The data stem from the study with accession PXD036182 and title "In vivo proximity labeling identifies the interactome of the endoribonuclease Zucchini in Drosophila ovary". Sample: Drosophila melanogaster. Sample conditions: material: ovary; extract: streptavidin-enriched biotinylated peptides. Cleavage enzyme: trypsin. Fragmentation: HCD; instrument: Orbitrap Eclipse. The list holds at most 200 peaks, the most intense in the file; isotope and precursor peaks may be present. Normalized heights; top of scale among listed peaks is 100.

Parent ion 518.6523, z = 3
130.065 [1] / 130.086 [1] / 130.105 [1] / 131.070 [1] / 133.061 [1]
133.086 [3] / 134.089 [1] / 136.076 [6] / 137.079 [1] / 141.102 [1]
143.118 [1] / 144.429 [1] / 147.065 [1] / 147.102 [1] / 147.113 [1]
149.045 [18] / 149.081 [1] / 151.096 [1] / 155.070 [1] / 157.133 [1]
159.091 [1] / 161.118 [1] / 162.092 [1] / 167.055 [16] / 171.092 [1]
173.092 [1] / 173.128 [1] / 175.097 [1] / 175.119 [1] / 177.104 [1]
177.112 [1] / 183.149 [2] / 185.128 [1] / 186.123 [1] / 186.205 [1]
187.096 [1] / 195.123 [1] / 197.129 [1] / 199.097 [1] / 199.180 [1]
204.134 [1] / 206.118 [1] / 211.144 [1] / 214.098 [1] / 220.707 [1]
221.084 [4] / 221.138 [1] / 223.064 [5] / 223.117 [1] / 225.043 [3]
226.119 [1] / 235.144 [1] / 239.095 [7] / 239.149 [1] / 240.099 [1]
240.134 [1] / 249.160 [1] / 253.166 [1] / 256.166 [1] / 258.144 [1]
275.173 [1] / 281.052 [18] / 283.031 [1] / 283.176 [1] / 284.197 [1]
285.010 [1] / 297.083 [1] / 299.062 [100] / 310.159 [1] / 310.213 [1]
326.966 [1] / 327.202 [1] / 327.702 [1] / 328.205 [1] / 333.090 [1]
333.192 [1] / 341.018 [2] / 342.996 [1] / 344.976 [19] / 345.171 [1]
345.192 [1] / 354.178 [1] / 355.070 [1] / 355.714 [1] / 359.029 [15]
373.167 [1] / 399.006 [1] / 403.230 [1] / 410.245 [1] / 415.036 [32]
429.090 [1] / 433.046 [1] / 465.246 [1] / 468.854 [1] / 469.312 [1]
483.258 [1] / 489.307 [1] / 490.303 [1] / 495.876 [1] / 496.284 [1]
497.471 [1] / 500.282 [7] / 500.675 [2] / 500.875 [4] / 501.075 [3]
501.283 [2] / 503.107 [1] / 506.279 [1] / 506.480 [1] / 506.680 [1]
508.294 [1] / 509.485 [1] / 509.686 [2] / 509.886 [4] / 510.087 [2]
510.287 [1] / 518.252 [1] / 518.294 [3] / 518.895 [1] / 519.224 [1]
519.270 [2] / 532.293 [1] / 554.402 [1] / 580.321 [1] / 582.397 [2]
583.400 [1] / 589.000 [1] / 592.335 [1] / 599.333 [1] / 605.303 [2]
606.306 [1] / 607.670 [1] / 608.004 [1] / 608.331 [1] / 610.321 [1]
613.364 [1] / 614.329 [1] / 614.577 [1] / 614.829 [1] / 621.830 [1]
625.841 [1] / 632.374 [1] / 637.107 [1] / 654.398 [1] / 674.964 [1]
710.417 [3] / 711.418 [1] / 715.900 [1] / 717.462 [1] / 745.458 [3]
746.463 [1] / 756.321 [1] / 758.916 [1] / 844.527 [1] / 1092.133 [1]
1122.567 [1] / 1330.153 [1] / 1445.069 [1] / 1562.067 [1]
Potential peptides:
- [Carbamidomethyl]-KAVIIYVPIPQQK (prob. 25%)
- K[Carbamidomethyl]AVIIYVPIPQQK (prob. 10%)
Peaks accounted for for the first candidate: 147.113 (y1); 275.173 (y2); 403.230 (y3); 500.282 (y4); 613.364 (y5); 710.417 (y6); 355.714 (y6(2+)); 186.123 (b1); 469.312 (b4); 582.397 (b5); 745.458 (b6); 844.527 (b7); 130.086 (y1-NH3); 258.144 (y2-NH3); 483.258 (y4-NH3); 239.149 (b2-H2O); 240.134 (b2-NH3); 554.402 (a5); 717.462 (a6); 136.076 (imm Y); 137.079 (imm Y isotope); 583.400 (b5 isotope); 711.418 (y6 isotope); 746.463 (b6 isotope)